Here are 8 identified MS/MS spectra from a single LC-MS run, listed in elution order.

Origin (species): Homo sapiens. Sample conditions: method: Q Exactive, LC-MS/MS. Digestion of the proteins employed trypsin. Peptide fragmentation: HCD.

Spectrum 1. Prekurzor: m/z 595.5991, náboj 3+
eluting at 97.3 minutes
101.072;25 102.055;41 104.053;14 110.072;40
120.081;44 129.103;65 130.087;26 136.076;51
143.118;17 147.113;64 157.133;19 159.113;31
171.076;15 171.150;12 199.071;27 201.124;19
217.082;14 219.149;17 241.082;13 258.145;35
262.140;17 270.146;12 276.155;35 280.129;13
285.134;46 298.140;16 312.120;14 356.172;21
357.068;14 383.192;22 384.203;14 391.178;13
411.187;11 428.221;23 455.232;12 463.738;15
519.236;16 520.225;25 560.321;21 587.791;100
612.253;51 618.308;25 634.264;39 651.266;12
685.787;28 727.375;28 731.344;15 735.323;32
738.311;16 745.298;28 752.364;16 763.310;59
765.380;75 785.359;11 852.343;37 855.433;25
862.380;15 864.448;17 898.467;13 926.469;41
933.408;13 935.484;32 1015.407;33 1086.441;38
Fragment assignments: 147.113 y1; 276.155 y2; 391.178 y3; 520.225 y4; 651.266 y5; 852.343 y8; 1015.407 y9; 1086.441 y10; 612.253 y11^2; 685.787 y12^2; 735.323 y13^2; 217.082 b2; 129.103 y1-H2O; 130.087 y1-NH3; 258.145 y2-H2O; 199.071 b2-H2O; 298.140 b3-H2O; 102.055 a1; 285.134 internal FH; 356.172 internal FHA; 384.203 internal VFH; 519.236 internal FHAY; 104.053 imm M; 110.072 imm H; 120.081 imm F; 136.076 imm Y
Call: ESVVFHAYGGSMEDEK
Chance of being right: 99%
Modifications: none; Elemental formula: C77H113N19O28S; Backbone bonds with an ion: 12 of 15

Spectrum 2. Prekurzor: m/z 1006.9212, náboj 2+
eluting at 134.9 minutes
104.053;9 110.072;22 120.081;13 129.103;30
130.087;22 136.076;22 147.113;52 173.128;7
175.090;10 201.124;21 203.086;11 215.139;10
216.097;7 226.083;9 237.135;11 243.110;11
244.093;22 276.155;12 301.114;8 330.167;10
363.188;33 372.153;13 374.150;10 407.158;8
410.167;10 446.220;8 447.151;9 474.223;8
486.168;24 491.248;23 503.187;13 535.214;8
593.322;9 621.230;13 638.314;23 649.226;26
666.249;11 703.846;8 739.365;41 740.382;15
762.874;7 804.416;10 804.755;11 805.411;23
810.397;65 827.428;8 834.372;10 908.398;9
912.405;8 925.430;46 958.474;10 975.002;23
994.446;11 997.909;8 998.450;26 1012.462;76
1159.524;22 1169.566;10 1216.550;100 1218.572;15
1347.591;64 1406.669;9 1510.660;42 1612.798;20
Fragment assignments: 147.113 y1; 276.155 y2; 363.188 y3; 491.248 y4; 638.314 y5; 739.365 y6; 810.397 y7; 925.430 y8; 1012.462 y9; 1159.524 y10; 1216.550 y11; 1347.591 y12; 1510.660 y13; 203.086 b2; 374.150 b4; 503.187 b5; 666.249 b6; 129.103 y1-H2O; 130.087 y1-NH3; 474.223 y4-NH3; 908.398 y8-NH3; 994.446 y9-H2O; 486.168 b5-NH3; 649.226 b6-NH3; 175.090 a2; 997.909 precursor-H2O^2; 216.097 internal QS; 226.083 internal NE-H2O; 243.110 internal AGN; 244.093 internal NE; 301.114 internal GNE; 372.153 internal AGNE; 407.158 internal NEY; 104.053 imm M; 120.081 imm F; 136.076 imm Y
Call: MAGNEYMGFSN[+0.9840]ATFQSEK
Chance of being right: 99%
Modifications: deamidation on N11; Elemental formula: C86H125N21O31S2; Backbone bonds with an ion: 15 of 17

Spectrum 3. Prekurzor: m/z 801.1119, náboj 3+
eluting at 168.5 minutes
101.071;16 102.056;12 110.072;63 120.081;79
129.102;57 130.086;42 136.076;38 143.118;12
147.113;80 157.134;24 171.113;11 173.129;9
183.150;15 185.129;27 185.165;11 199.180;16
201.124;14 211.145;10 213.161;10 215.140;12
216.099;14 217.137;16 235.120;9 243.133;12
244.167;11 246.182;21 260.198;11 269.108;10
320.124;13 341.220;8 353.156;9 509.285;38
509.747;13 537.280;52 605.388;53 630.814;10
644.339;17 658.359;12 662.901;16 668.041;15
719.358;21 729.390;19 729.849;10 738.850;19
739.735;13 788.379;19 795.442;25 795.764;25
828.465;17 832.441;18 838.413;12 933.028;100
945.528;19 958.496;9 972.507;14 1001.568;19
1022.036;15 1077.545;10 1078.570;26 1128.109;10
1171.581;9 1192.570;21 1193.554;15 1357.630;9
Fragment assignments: 147.113 y1; 246.182 y2; 605.388 y11^2; 662.901 y12^2; 933.028 y17^2; 739.735 y20^3; 185.129 b2; 537.280 b5; 1192.570 b11; 1022.036 b19^2; 1078.570 b20^2; 1128.109 b21^2; 129.102 y1-H2O; 130.086 y1-NH3; 157.134 a2; 244.167 a3; 509.285 a5; 795.442 precursor-NH3^3; 143.118 internal GL-CO; 171.113 internal GL; 173.129 internal LS-CO; 183.150 internal LP-CO; 185.165 internal LV-CO; 201.124 internal LS; 211.145 internal LP; 213.161 internal LV; 215.140 internal TL; 216.099 internal SQ; 235.120 internal HP; 353.156 internal SQH; 101.071 imm Q; 110.072 imm H
Call: ALSQHPTLNDDLPNRIISGLVK
Chance of being right: 90%
Modifications: none; Elemental formula: C105H177N31O33; Backbone bonds with an ion: 7 of 21

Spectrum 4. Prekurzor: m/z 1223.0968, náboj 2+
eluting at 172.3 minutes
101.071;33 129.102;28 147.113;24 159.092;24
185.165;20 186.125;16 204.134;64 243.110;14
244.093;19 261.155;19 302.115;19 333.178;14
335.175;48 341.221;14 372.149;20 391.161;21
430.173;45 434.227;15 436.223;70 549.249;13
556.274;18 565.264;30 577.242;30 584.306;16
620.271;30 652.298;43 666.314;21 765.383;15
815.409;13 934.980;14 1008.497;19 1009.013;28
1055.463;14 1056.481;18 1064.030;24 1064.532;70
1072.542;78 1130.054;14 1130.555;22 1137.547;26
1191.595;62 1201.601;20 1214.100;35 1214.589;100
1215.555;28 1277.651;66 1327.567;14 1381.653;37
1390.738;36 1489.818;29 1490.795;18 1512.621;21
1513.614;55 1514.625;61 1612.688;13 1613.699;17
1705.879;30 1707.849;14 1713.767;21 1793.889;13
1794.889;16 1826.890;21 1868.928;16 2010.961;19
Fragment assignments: 147.113 y1; 204.134 y2; 335.175 y3; 436.223 y4; 565.264 y5; 652.298 y6; 765.383 y7; 1064.532 y10; 1277.651 y12; 1390.738 y13; 1489.818 y14; 1705.879 y16; 1868.928 y17; 934.980 y17^2; 1072.542 y19^2; 1130.054 y20^2; 302.115 b2; 430.173 b3; 577.242 b4; 1381.653 b11; 1793.889 b15; 129.102 y1-H2O; 186.125 y2-H2O; 1064.030 y19-NH3^2; 549.249 a4; 1214.589 precursor-NH3^2; 244.093 internal DQ; 391.161 internal DQF; 101.071 imm Q; 159.092 imm W; 1130.555 y20^2 iso1; 1794.889 b15 iso1
Call: WDQFYSEVLGRPTTLSETMGK
Chance of being right: 99%
Modifications: none; Elemental formula: C109H165N27O35S; Backbone bonds with an ion: 16 of 20

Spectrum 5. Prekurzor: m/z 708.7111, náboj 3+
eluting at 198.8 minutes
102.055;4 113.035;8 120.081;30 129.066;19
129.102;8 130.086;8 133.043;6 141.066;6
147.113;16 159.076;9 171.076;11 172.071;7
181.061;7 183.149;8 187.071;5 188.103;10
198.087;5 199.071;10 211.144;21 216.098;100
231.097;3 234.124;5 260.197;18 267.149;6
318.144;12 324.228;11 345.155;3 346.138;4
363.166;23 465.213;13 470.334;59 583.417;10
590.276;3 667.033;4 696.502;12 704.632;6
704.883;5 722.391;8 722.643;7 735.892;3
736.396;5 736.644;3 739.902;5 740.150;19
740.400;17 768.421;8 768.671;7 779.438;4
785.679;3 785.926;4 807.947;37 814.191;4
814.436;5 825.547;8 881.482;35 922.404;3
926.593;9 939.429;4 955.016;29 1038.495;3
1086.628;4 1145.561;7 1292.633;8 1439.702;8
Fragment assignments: 147.113 y1; 260.197 y2; 470.334 y4; 583.417 y5; 696.502 y6; 825.547 y7; 926.593 y8; 1086.628 y9; 779.438 y13^2; 807.947 y14^2; 881.482 y15^2; 955.016 y16^2; 216.098 b2; 363.166 b3; 939.429 b8; 1038.495 b9; 129.102 y1-H2O; 130.086 y1-NH3; 198.087 b2-H2O; 199.071 b2-NH3; 345.155 b3-H2O; 346.138 b3-NH3; 922.404 b8-NH3; 188.103 a2; 141.066 internal GT-H2O; 159.076 internal GT; 183.149 internal LP-CO; 211.144 internal LP; 231.097 internal TE; 324.228 internal LLP; 102.055 imm E; 120.081 imm F; 133.043 imm C(cam)
Call: TNFFGTRDVC[+57.0215]TELLPLIK
Chance of being right: 99%
Modifications: carbamidomethylation on C10; Elemental formula: C96H154N24O28S; Backbone bonds with an ion: 13 of 17

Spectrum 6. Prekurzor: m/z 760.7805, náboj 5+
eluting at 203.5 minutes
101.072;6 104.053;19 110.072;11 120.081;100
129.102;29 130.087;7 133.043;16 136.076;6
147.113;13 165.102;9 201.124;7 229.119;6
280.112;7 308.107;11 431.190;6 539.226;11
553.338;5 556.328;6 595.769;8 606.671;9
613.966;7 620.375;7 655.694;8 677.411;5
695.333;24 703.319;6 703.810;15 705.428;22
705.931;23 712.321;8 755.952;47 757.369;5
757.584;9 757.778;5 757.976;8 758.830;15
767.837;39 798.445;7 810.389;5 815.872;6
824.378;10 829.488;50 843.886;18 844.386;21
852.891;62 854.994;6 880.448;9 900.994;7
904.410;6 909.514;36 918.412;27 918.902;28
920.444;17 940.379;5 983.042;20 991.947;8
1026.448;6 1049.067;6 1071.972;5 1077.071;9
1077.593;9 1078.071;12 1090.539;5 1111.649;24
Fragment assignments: 147.113 y1; 1111.649 y9; 556.328 y9^2; 620.375 y10^2; 705.428 y12^2; 755.952 y13^2; 829.488 y14^2; 606.671 y15^3; 983.042 y16^2; 655.694 y16^3; 1077.071 y18^2; 539.226 b9^2; 595.769 b10^2; 703.810 b12^2; 767.837 b13^2; 824.378 b14^2; 852.891 b15^2; 918.412 b16^2; 991.947 b17^2; 129.102 y1-H2O; 130.087 y1-NH3; 900.994 y15-NH3^2; 758.830 b13-H2O^2; 815.872 b14-NH3^2; 843.886 b15-H2O^2; 757.369 precursor-NH3^5; 201.124 internal VE-CO; 229.119 internal VE; 280.112 internal FC[+57.0215]-CO; 308.107 internal FC[+57.0215]; 101.072 imm Q; 104.053 imm M; 110.072 imm H; 120.081 imm F; 133.043 imm C(cam); 705.931 y12^2 iso1; 844.386 b15-H2O^2 iso1
Call: EGSTHNWQHITDQIGMFC[+57.0215]FTGLKPEQVERLIK
Chance of being right: 99%
Modifications: carbamidomethylation on C18; Elemental formula: C168H259N47O50S2; Backbone bonds with an ion: 14 of 31

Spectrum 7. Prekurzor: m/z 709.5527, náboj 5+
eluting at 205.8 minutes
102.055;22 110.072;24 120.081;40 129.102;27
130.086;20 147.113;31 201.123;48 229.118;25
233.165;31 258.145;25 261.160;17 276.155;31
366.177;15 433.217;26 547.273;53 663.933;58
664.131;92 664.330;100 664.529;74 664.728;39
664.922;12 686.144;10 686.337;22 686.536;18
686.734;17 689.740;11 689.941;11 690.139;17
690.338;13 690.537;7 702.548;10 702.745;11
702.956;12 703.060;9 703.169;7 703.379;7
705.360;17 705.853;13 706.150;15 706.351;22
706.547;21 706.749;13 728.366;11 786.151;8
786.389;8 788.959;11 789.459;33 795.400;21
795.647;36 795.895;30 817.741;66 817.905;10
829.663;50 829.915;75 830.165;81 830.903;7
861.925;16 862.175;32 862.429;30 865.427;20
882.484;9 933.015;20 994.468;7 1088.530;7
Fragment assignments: 147.113 y1; 276.155 y2; 705.360 y11^2; 817.741 y20^3; 663.933 y27^5; 689.740 y28^5; 229.118 b2; 366.177 b3; 865.427 b7; 433.217 b7^2; 547.273 b9^2; 129.102 y1-H2O; 130.086 y1-NH3; 258.145 y2-H2O; 201.123 a2; 706.150 precursor-NH3^5; 102.055 imm E; 110.072 imm H; 120.081 imm F; 664.131 y27^5 iso1; 664.330 y27^5 iso2; 664.529 y27^5 iso3; 689.941 y28^5 iso1; 690.139 y28^5 iso2; 690.338 y28^5 iso3; 706.351 precursor-NH3^5 iso1; 706.547 precursor-NH3^5 iso2; 706.749 precursor-NH3^5 iso3
Call: VEHNQRTLDPNSPRDFIDSFLIRMQEEEK
Chance of being right: 90%
Modifications: none; Elemental formula: C152H239N45O51S; Backbone bonds with an ion: 8 of 28

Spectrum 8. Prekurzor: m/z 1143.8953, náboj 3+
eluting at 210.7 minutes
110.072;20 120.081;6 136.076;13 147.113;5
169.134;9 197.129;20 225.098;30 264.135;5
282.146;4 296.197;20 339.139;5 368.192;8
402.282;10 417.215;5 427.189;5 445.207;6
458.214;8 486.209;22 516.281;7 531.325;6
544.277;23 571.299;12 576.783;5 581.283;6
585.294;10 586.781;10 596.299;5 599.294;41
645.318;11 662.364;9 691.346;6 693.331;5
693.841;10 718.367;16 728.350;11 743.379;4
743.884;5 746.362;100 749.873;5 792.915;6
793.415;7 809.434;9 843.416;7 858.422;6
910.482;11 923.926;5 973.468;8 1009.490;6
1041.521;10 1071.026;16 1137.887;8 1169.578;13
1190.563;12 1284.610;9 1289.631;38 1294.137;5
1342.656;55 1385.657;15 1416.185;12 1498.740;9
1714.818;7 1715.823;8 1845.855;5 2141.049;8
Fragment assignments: 147.113 y1; 402.282 y3; 531.325 y4; 662.364 y5; 809.434 y6; 910.482 y7; 1041.521 y8; 1169.578 y9; 585.294 y9^2; 1284.610 y10; 1385.657 y11; 693.331 y11^2; 1498.740 y12; 749.873 y12^2; 1714.818 y14; 1845.855 y15; 2141.049 y18; 1071.026 y18^2; 1294.137 y22^2; 1342.656 y23^2; 1416.185 y24^2; 225.098 b2; 339.139 b4; 486.209 b5; 599.294 b6; 746.362 b7; 843.416 b8; 1190.563 b11; 1289.631 b12; 645.318 b12^2; 693.841 b13^2; 743.379 b14^2; 792.915 b15^2; 576.783 y9-NH3^2; 581.283 b6-H2O; 728.350 b7-H2O; 1009.490 b10-H2O; 586.781 b11-H2O^2; 458.214 a5; 571.299 a6; 718.367 a7; 1137.887 precursor-H2O^3; 169.134 internal VP-CO; 197.129 internal VP; 264.135 internal PPS-H2O; 282.146 internal PPS; 296.197 internal VPV; 417.215 internal VVMS; 445.207 internal PPSY; 544.277 internal PPSYV; 110.072 imm H; 120.081 imm F; 136.076 imm Y; 743.884 b14^2 iso1; 793.415 b15^2 iso1; 1715.823 y14 iso1
Call: HSGGFIFPPSYVPVVMSELTDQMTFMERVK
Chance of being right: 99%
Modifications: none; Elemental formula: C156H237N37O44S3; Backbone bonds with an ion: 23 of 29